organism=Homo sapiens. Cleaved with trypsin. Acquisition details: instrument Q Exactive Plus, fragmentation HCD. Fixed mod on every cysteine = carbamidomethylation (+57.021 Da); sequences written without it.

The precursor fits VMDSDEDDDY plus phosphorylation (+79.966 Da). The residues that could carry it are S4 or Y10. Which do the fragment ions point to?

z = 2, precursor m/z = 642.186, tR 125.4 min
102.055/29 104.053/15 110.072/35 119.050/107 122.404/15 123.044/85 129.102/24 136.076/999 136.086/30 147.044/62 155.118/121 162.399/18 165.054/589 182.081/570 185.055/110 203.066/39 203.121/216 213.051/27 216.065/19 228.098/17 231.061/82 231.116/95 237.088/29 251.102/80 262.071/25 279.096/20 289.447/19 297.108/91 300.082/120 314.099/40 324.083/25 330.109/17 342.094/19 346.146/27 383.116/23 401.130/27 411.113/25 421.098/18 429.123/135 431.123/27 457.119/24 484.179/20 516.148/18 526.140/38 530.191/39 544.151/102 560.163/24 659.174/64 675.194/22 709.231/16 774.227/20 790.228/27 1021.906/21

The answer is S4, corresponding to VMDS[Phospho]DEDDDY. Take y1 at 182.081 and y2 at 297.108: this evidence fits S4 and not Y10.

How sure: very strong
Peak assignments:
ion	m/z
imm(E)	102.055
imm(M)	104.053
imm(Y)	136.076
y1	182.081
internal DD-28	203.066
a2	203.121
internal DD	231.061
b2	231.116
y2-18	279.096
y2	297.108
b3	346.146
b5-98	530.191